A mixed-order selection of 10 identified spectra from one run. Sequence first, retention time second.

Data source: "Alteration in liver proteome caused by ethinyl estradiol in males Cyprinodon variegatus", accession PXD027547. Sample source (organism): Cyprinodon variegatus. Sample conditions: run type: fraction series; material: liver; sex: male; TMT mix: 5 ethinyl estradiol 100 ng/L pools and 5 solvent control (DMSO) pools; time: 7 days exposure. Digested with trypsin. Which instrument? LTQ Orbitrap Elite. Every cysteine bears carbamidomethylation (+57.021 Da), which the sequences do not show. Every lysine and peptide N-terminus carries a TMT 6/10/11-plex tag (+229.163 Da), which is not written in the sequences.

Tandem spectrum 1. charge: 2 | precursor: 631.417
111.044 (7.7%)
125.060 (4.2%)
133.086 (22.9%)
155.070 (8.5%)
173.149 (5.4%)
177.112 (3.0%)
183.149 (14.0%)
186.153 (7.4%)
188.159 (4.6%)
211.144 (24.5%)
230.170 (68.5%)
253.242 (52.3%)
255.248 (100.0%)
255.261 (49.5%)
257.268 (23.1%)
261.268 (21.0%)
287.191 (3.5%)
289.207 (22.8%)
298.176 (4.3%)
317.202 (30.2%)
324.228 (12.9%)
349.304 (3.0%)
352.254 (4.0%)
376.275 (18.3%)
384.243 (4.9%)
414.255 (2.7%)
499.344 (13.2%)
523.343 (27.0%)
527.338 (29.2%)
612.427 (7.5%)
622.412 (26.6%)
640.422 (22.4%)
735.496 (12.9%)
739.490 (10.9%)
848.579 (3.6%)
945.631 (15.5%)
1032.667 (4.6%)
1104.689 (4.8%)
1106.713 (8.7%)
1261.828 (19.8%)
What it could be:
  SPLIVFK: 0.98
Matched peaks: 376.275: y1+, 523.343: y2+, 622.412: y3+, 735.496: y4+, 848.579: y5+, 945.631: y6+, 317.202: b1+, 414.255: b2+, 527.338: b3+, 640.422: b4+, 739.490: b5+, 289.207: a1+, 499.344: a3+, 612.427: a4+, 1261.828: parent+, 324.228: internal-PLI, 230.170: whole tag
Recorded at 129.4 min

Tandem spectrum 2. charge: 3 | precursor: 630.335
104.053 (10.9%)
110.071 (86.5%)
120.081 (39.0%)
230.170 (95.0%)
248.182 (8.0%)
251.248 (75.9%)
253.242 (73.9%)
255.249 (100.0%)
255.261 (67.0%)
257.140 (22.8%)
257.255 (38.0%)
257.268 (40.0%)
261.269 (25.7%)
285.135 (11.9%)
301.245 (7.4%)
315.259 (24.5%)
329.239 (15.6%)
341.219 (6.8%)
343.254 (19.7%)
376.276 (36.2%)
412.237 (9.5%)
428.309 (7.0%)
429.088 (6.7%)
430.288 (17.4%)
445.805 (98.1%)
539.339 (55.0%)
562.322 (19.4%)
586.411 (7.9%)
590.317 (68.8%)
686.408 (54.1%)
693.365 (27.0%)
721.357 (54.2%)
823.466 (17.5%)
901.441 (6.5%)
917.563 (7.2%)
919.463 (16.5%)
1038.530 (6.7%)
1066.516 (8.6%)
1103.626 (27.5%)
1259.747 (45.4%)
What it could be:
  ISCMPTFHFYK: 0.99
Matched peaks: 376.276: y1+, 539.339: y2+, 686.408: y3+, 823.466: y4+, 412.237: y4++, 343.254: b1+, 430.288: b2+, 590.317: b3+, 721.357: b4+, 919.463: b6+, 901.441: b6-H2O+, 315.259: a1+, 562.322: a3+, 693.365: a4+, 104.053: imm M, 110.071: imm H, 120.081: imm F, 230.170: whole tag
Recorded at 127.1 min

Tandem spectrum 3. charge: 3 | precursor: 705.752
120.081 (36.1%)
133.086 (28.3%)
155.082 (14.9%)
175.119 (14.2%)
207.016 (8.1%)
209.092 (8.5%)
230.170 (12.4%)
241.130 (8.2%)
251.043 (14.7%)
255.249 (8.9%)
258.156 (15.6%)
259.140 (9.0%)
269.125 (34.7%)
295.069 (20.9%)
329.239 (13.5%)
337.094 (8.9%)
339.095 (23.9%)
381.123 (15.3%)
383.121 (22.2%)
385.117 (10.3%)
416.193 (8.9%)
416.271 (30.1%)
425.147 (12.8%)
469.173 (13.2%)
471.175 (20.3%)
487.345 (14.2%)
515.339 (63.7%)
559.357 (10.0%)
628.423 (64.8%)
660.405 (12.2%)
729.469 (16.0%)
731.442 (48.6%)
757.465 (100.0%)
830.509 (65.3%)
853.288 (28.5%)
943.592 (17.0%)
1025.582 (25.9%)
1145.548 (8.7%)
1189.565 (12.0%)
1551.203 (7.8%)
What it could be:
  VSVIEPGNFIVATGILTR: 0.99
Matched peaks: 175.119: y1+, 559.357: y5+, 660.405: y6+, 731.442: y7+, 830.509: y8+, 943.592: y9+, 329.239: b1+, 416.271: b2+, 515.339: b3+, 628.423: b4+, 757.465: b5+, 1025.582: b8+, 258.156: y2-H2O+, 259.140: y2-NH3+, 487.345: a3+, 729.469: a5+, 155.082: internal-PG, 269.125: internal-PGN, 416.193: internal-PGNF, 120.081: imm F, 230.170: whole tag
Recorded at 178.6 min

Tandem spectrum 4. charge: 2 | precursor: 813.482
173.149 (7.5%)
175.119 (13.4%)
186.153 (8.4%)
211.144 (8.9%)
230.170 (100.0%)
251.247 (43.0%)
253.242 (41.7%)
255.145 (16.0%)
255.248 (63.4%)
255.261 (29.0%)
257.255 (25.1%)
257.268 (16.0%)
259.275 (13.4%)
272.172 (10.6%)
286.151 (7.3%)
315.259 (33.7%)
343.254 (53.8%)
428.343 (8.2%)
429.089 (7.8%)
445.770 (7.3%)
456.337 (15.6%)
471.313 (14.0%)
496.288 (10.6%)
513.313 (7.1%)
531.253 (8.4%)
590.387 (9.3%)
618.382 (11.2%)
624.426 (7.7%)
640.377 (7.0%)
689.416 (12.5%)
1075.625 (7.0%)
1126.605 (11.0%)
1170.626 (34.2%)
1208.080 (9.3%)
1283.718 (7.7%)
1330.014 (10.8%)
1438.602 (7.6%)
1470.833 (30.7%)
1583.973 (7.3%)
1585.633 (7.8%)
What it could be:
  LLPAFNTPTGIPR: 0.99
Matched peaks: 175.119: y1+, 272.172: y2+, 640.377: y6+, 1170.626: y11+, 1283.718: y12+, 343.254: b1+, 456.337: b2+, 624.426: b4+, 255.145: y2-NH3+, 315.259: a1+, 428.343: a2+, 531.253: internal-PAFNT, 230.170: whole tag
Recorded at 143.2 min

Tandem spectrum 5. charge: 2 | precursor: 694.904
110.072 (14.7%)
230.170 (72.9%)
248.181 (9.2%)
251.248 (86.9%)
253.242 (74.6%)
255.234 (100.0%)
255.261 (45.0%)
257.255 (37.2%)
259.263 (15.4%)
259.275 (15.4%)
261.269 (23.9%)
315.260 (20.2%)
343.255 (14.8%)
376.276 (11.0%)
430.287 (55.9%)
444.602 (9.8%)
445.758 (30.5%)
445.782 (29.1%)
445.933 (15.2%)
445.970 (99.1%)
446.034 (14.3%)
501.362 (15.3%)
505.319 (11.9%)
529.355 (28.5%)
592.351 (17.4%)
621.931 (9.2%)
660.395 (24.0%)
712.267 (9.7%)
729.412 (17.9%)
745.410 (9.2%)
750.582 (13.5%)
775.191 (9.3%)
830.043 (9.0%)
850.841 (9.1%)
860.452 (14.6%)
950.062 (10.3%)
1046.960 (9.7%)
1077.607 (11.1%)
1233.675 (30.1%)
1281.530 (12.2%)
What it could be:
  LSVMHSEK: 0.99
Matched peaks: 376.276: y1+, 505.319: y2+, 592.351: y3+, 729.412: y4+, 860.452: y5+, 343.255: b1+, 430.287: b2+, 529.355: b3+, 660.395: b4+, 315.260: a1+, 501.362: a3+, 110.072: imm H, 230.170: whole tag
Recorded at 68.4 min

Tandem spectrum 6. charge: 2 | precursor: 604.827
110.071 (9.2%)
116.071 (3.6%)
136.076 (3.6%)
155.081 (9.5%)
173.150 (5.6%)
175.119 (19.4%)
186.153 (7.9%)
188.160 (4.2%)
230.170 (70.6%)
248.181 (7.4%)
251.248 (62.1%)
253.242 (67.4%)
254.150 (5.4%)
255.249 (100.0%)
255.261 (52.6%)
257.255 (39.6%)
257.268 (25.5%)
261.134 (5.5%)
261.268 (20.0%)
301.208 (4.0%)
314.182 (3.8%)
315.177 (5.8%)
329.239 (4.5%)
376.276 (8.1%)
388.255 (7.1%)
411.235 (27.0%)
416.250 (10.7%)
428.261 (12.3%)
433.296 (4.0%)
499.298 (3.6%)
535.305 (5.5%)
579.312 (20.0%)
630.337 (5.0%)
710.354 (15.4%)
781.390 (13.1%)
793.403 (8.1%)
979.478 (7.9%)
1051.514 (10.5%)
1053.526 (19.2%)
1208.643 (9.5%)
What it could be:
  WYMAPGVR: 0.99
Matched peaks: 175.119: y1+, 428.261: y4+, 499.298: y5+, 630.337: y6+, 793.403: y7+, 416.250: b1+, 579.312: b2+, 710.354: b3+, 781.390: b4+, 314.182: y3-NH3+, 411.235: y4-NH3+, 388.255: a1+, 1208.643: parent+, 254.150: internal-PGV, 136.076: imm Y, 230.170: whole tag
Recorded at 109.1 min

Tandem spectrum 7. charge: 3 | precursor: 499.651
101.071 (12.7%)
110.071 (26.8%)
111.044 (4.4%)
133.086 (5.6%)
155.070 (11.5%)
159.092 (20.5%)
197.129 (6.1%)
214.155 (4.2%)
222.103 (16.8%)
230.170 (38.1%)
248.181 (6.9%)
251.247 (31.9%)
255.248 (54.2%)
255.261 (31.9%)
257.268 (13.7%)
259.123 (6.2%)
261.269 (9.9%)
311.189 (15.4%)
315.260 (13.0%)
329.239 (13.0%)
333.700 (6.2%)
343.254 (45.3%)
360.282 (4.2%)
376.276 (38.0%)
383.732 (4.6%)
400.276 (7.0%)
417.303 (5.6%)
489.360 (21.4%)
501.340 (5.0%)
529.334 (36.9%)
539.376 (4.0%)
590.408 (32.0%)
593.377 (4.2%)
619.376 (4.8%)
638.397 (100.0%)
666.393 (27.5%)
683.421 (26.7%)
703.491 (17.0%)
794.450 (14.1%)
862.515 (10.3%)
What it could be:
  LWHQLTLK: 0.99
Matched peaks: 376.276: y1+, 489.360: y2+, 590.408: y3+, 703.491: y4+, 343.254: b1+, 529.334: b2+, 666.393: b3+, 333.700: b3++, 794.450: b4+, 315.260: a1+, 501.340: a2+, 638.397: a3+, 101.071: imm Q, 110.071: imm H, 159.092: imm W, 230.170: whole tag
Recorded at 112.7 min

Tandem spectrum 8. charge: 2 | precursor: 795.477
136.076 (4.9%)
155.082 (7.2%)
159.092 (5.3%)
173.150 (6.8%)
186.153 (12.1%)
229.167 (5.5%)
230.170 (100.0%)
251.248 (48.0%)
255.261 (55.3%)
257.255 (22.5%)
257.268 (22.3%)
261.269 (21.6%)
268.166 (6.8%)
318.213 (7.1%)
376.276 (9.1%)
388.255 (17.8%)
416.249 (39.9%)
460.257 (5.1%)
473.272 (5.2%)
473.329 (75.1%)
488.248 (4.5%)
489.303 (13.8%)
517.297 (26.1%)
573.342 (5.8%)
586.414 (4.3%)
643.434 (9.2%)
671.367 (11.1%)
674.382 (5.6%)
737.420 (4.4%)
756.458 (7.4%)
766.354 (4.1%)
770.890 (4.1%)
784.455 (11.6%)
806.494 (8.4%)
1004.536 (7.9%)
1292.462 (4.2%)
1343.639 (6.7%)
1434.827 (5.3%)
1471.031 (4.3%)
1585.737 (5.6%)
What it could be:
  WTPGLYGLPK: 0.99
Matched peaks: 376.276: y1+, 473.329: y2+, 586.414: y3+, 643.434: y4+, 806.494: y5+, 416.249: b1+, 517.297: b2+, 671.367: b4+, 784.455: b5+, 1004.536: b7+, 388.255: a1+, 489.303: a2+, 756.458: a5+, 268.166: internal-PGL, 488.248: internal-PGLYG, 136.076: imm Y, 159.092: imm W, 230.170: whole tag
Recorded at 140.1 min

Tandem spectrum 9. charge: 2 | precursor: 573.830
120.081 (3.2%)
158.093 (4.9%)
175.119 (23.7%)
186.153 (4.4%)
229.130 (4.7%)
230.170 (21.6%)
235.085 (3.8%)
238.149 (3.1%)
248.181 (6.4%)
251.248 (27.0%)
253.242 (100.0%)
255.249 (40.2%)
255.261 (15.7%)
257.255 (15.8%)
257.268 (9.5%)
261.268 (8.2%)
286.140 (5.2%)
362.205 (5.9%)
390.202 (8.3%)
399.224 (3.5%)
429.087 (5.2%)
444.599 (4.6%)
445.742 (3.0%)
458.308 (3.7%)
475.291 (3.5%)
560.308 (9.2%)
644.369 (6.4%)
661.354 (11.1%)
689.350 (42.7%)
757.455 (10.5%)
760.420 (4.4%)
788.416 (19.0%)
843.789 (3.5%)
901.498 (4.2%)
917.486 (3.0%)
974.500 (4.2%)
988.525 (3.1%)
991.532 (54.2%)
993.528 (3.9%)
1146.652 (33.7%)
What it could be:
  CIGEVIAR: 0.99
Matched peaks: 175.119: y1+, 458.308: y4+, 644.369: y6+, 757.455: y7+, 390.202: b1+, 560.308: b3+, 689.350: b4+, 788.416: b5+, 901.498: b6+, 158.093: y1-NH3+, 229.130: y2-NH3+, 362.205: a1+, 475.291: a2+, 661.354: a4+, 760.420: a5+, 1146.652: parent+, 286.140: internal-GEV, 399.224: internal-IGEV, 230.170: whole tag
Recorded at 86.0 min

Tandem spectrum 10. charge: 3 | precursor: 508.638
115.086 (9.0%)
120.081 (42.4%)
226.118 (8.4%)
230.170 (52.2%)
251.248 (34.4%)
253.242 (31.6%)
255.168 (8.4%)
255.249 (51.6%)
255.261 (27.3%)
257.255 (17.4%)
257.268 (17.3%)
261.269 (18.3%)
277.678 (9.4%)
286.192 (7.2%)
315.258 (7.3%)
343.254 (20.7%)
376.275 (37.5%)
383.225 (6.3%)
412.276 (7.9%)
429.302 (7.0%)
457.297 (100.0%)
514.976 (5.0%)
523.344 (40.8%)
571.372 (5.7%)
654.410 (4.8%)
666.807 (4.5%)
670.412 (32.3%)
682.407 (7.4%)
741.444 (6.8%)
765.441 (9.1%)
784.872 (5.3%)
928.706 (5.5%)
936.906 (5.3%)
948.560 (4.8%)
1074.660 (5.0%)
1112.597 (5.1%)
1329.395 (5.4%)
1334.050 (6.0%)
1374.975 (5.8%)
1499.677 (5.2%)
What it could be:
  LNPQTAFFK: 0.99
Matched peaks: 376.275: y1+, 523.344: y2+, 670.412: y3+, 741.444: y4+, 343.254: b1+, 457.297: b2+, 682.407: b4+, 765.441: b5-H2O+, 315.258: a1+, 429.302: a2+, 654.410: a4+, 226.118: internal-PQ, 120.081: imm F, 230.170: whole tag
Recorded at 126.3 min